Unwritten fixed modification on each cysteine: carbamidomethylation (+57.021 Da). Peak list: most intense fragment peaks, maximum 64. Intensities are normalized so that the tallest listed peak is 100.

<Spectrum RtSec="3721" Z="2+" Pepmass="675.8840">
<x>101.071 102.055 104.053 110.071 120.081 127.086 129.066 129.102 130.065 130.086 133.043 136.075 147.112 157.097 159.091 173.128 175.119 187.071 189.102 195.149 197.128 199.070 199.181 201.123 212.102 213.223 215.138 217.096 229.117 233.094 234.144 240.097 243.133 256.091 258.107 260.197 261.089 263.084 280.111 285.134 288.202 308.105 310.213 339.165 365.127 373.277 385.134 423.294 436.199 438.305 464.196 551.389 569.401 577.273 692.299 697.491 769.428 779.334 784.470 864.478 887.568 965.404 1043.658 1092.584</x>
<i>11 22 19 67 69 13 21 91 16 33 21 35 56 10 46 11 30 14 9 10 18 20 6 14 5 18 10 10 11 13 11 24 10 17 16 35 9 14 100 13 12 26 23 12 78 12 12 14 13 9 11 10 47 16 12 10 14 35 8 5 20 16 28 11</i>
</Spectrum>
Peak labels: {"120.081": "imm F", "129.102": "y1-H2O", "130.086": "y1-NH3", "133.043": "a1", "147.112": "y1", "157.097": "internal-GV", "159.091": "imm W", "197.128": "internal-PV", "260.197": "y2", "280.111": "a2", "308.105": "b2", "310.213": "internal-PVL", "365.127": "b3", "373.277": "y3", "423.294": "internal-PVLL", "436.199": "a4", "438.305": "internal-KPVL", "464.196": "b4", "569.401": "y5", "697.491": "y6", "887.568": "y7", "1043.658": "y9"}
Best candidate: CFGVW(+3.99)KPVLLK (90%)
Molecular formula: C65H103N15O14S
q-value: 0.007

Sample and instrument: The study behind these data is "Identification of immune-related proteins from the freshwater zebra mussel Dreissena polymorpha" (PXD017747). Biological source: Dreissena polymorpha. Enzymatic digestion was performed using trypsin. MS used: Q Exactive HF.